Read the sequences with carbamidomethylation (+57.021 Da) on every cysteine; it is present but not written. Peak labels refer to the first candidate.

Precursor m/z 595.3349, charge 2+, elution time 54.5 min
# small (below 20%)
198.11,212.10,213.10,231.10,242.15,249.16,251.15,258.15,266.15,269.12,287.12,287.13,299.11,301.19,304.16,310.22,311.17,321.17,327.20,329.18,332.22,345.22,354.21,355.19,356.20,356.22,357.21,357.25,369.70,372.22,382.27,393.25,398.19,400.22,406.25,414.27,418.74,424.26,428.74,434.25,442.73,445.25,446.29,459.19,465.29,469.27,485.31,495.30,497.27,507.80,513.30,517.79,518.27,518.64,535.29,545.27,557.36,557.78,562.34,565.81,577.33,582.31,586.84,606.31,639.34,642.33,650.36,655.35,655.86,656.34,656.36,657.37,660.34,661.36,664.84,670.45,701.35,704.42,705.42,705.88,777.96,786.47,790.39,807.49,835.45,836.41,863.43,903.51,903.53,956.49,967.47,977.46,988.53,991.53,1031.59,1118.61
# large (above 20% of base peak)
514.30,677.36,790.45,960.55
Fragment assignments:
304.16  y2
514.30  y4
677.36  y5
790.45  y6
903.53  y7
960.55  y8
1031.59  y9
1118.61  y10
287.13  b4
400.22  b5
513.30  b6
497.27  y4-NH3
660.34  y5-NH3
212.10  b3-H2O
269.12  b4-H2O
495.30  b6-H2O
372.22  a5
485.31  a6
242.15  int. AGL
329.18  int. SAGL
Top hit: ASAGLLYPLER 99%
Intensity explained: 67%; Cleavages seen: 8 of 10; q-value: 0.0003; Neutral mass: 1188.655 Da; Order not shown by the fragments: P8-L9, E10-R11

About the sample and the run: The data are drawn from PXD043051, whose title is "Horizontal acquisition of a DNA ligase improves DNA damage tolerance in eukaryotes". The material is from Adineta vaga. Conditions of this sample: material: whole animal soluble protein extract. Proteins were cut into peptides with trypsin. MS/MS acquired on timsTOF Pro.